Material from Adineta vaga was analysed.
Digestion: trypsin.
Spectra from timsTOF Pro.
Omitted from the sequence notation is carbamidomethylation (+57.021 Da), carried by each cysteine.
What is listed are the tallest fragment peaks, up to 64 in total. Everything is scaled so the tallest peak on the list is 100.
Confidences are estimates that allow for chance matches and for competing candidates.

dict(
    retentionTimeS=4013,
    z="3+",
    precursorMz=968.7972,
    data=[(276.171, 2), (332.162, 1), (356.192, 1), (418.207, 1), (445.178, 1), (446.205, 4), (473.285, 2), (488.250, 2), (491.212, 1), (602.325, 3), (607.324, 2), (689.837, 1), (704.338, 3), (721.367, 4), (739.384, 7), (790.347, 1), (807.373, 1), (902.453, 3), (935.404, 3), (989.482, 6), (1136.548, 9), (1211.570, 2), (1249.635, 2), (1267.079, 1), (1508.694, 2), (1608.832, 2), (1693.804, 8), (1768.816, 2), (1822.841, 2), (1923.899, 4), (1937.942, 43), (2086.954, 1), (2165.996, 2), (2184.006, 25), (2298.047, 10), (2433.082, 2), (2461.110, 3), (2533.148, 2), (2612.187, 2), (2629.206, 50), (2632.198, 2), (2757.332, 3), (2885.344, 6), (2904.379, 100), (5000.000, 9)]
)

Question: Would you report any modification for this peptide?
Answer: No reportable modification.

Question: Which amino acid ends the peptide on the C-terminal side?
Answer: That is arginine (R).

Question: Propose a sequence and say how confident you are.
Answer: FKPAYNPYTEPSMEIFSYHEGLQR, 0.99

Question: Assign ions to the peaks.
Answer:
276.171 b2
332.162 int PAY
356.192 b3-NH3
445.178 int EPSM
446.205 int PAYN
473.285 y4
491.212 int PYTE
602.325 y5
607.324 b5
689.837 y11^2
704.338 b6-NH3
721.367 b6
739.384 y6
902.453 y7
989.482 y8
1136.548 y9
1211.570 b10
1249.635 y10
1508.694 b13-H2O
1693.804 y14
1768.816 b15
1822.841 y15
1923.899 y16
2086.954 y17
2165.996 b18
2184.006 y18
2298.047 y19
2461.110 y20
2612.187 y22-NH3
2629.206 y22
2904.379 precursor

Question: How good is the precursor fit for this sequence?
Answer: The theoretical m/z is 968.7936, which gives an error of +3.8 ppm.

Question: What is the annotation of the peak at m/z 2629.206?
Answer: The peak at m/z 2629.206 is the ion y22, which here means the last 22 residues (PAYNPYTEPSMEIFSYHEGLQR), charge 1+.

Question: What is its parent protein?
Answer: phenylalanine--tRNA ligase (EDS130_LOCUS26912, A0A814YI03, Adineta ricciae), residues 418 to 441 (other genes whose proteins hold it: 5).

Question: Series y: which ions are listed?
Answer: y4, y5, y6, y7, y8, y9, y10, y11, y14, y15, y16, y17, y18, y19, y20 and y22.